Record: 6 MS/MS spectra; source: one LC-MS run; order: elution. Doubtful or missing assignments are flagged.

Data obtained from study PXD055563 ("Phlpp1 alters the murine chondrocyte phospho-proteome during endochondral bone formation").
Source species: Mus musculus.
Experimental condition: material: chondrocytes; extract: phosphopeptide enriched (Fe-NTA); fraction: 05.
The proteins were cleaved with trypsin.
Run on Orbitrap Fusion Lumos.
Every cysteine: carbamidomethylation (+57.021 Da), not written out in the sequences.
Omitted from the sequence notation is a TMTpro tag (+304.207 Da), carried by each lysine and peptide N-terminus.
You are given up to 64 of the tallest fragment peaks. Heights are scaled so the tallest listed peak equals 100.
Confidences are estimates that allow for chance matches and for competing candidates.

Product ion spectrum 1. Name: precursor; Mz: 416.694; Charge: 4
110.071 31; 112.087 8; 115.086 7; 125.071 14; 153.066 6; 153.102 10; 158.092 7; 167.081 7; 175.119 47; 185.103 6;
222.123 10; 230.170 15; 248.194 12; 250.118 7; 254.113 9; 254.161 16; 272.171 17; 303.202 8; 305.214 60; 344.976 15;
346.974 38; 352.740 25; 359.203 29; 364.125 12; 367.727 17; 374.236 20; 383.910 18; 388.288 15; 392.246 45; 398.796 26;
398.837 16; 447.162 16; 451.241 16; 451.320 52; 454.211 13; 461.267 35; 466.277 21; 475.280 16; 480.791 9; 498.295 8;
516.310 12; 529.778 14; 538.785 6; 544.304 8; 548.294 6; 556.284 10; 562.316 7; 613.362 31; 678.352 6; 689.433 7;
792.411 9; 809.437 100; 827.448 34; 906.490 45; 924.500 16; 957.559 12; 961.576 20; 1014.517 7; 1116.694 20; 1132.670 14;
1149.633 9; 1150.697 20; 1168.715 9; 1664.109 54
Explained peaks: 112.087 [imm R-17], 158.092 [y1-17], 175.119 [y1], 305.214 [tag ion], 359.203 [y3], 392.246 [b1], 454.211 [y7(2+)], 461.267 [b2-18], 556.284 [y5-98], 562.316 [b3-98], 809.437 [y7-98], 906.490 [y8-98]
Peptide matches:
1. SST[Phospho]PPRQS[Phospho]PSR (possible)
2. SS[Phospho]TPPRQS[Phospho]PSR (possible)
3. S[Phospho]STPPRQS[Phospho]PSR (unlikely)
Precursor neutral mass: 1662.747 Da

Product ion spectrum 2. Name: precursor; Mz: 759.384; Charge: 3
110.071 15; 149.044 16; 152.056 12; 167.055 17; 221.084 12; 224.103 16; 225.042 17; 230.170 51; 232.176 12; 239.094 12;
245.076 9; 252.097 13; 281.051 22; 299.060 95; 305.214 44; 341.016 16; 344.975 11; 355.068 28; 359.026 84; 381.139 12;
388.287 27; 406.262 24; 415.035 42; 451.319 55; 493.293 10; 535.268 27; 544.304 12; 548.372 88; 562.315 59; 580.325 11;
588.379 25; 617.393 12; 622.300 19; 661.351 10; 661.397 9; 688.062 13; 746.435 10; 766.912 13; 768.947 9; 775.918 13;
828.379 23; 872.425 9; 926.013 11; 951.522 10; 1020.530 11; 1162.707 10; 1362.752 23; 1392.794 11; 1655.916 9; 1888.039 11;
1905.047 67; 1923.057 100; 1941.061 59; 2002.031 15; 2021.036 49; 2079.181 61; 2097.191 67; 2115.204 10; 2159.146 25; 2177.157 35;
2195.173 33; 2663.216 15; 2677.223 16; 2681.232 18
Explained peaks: 305.214 [tag ion], 406.262 [b1], 451.319 [y1], 493.293 [b2], 548.372 [y2], 562.315 [b3-98], 617.393 [y3-98], 746.435 [y4-98]
Peptide matches:
1. TSS[Phospho]PNKEES[Phospho]PK (confident)
Matched intensity: 18%
Precursor neutral mass: 2275.130 Da
Order not fixed by the main ion series: S3-S9

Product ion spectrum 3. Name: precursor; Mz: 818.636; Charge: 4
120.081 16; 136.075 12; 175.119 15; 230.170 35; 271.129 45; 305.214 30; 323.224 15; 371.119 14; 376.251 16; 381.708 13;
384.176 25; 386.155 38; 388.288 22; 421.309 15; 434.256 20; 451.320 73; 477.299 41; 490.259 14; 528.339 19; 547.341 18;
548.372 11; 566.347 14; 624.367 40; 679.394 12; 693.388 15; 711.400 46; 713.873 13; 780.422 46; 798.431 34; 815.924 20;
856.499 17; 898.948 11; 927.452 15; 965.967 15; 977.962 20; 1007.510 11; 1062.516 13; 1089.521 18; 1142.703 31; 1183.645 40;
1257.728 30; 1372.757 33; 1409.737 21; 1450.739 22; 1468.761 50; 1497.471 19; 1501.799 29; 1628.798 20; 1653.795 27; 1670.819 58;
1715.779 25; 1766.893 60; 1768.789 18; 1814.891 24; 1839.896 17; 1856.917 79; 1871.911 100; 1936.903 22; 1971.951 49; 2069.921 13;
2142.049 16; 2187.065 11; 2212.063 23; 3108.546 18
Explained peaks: 120.081 [imm F], 175.119 [y1], 305.214 [tag ion], 376.251 [b1], 477.299 [b2], 490.259 [y4], 624.367 [b3], 693.388 [b4-18], 711.400 [b4], 780.422 [b5-18], 798.431 [b5], 856.499 [y7], 927.452 [b6-18], 1062.516 [y9-18], 1089.521 [b8], 1468.761 [y14-98], 1670.819 [y16-98], 1768.789 [y16], 1856.917 [y18-98], 1971.951 [y19-98], 2069.921 [y19], 2142.049 [y21-98]
Peptide matches:
1. ATFSSM[Oxidation]SGLDSVSDSGEGRGS[Phospho]PLREVSR (likely)
2. ATFSSM[Oxidation]SGLDSVSDS[Phospho]GEGRGSPLREVSR (unlikely)
Precursor neutral mass: 3270.515 Da

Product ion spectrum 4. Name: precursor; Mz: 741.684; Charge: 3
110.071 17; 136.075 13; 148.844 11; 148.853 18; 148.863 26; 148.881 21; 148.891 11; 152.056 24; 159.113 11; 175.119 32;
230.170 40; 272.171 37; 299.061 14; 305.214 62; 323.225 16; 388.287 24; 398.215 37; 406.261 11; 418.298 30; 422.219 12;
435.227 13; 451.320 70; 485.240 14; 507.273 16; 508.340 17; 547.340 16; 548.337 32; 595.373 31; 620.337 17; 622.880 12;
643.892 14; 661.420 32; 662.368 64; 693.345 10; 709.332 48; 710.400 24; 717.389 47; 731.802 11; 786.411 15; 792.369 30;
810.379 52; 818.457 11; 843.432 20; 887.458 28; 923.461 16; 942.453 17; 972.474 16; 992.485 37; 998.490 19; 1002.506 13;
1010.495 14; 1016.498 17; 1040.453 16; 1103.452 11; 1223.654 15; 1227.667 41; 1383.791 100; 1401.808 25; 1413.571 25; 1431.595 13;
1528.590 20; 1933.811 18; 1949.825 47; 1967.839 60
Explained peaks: 175.119 [y1], 305.214 [tag ion], 507.273 [b2], 620.337 [y6], 709.332 [b4], 717.389 [y7], 786.411 [y8-98], 792.369 [b5-18], 810.379 [b5], 887.458 [y9-98], 923.461 [b6], 992.485 [b7-18], 1010.495 [b7], 1016.498 [y10-98]
Peptide matches:
1. SDSDTLSVETS[Phospho]PSSVATR (confident)
Matched intensity: 26%
Precursor neutral mass: 2222.030 Da
Order not fixed by the main ion series: S1-D2, S3-D4, V8-S11, S13-T17

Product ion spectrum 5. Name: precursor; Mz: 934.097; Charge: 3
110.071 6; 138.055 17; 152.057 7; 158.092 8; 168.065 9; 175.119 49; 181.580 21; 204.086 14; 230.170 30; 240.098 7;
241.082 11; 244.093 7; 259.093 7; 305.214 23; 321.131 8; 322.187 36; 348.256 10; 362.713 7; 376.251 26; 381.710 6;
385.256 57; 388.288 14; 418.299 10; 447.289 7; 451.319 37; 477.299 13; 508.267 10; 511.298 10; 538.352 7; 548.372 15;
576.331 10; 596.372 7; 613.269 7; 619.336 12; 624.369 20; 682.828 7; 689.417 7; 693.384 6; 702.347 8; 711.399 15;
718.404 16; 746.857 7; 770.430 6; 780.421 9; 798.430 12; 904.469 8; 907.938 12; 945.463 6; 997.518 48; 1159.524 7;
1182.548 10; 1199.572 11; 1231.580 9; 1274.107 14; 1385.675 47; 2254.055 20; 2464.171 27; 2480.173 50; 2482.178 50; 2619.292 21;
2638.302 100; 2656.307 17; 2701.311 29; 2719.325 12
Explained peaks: 158.092 [y1-17], 175.119 [y1], 244.093 [int GEG], 305.214 [tag ion], 348.256 [a1], 362.713 [y7-98(2+)], 376.251 [b1], 385.256 [y3], 477.299 [b2], 511.298 [y5-98], 596.372 [a3], 624.369 [b3], 693.384 [b4-18], 711.399 [b4], 780.421 [b5-18], 798.430 [b5], 945.463 [b6], 997.518 [y10-98], 1159.524 [b21-98(2+)], 1199.572 [y12-98], 1385.675 [y14-98]
Peptide matches:
1. ATFSSM[Oxidation]SGLDSVSDSGEGRGS[Phospho]PLR (probable)
Matched intensity: 35%
Precursor neutral mass: 2799.269 Da
Order not fixed by the main ion series: S7-S21, P22-L23

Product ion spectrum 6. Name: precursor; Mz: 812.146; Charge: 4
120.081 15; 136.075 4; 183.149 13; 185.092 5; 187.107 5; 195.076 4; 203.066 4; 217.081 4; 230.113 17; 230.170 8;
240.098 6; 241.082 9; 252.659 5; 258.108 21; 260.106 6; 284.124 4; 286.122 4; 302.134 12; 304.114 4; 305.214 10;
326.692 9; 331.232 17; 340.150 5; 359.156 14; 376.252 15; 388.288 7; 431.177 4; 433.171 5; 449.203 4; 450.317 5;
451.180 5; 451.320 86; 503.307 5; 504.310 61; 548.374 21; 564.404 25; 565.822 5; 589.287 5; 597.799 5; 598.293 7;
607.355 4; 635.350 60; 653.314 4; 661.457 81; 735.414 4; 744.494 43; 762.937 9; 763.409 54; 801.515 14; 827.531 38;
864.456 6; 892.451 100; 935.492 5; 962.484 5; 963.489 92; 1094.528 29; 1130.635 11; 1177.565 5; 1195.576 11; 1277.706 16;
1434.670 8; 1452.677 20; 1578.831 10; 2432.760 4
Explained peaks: 120.081 [imm F], 187.107 [int VS], 203.066 [int SD], 217.081 [int DT], 230.113 [int TQ], 240.098 [int QE-18], 258.108 [int QE], 260.106 [int QM], 284.124 [int VSD-18], 302.134 [int VSD], 304.114 [int SDT], 305.214 [tag ion], 331.232 [y3(2+)], 359.156 [int TQE], 376.252 [b1], 431.177 [int EVSD], 449.203 [int SDVF], 451.180 [int FSDT], 451.320 [y1], 504.310 [b2], 564.404 [y2], 607.355 [a3], 635.350 [b3], 661.457 [y3], 735.414 [a4], 744.494 [y4-98], 763.409 [b4], 864.456 [a5], 892.451 [b5], 935.492 [a6], 963.489 [b6], 1094.528 [b7], 1177.565 [y18(2+)], 1195.576 [b8], 1434.670 [b10-18], 1452.677 [b10]
Peptide matches:
1. AQMQEAMTQEVSDVFSDTTT[Phospho]PIK (probable)
Matched intensity: 78%
Precursor neutral mass: 3244.555 Da
Order not fixed by the main ion series: Q9-E10, V11-T20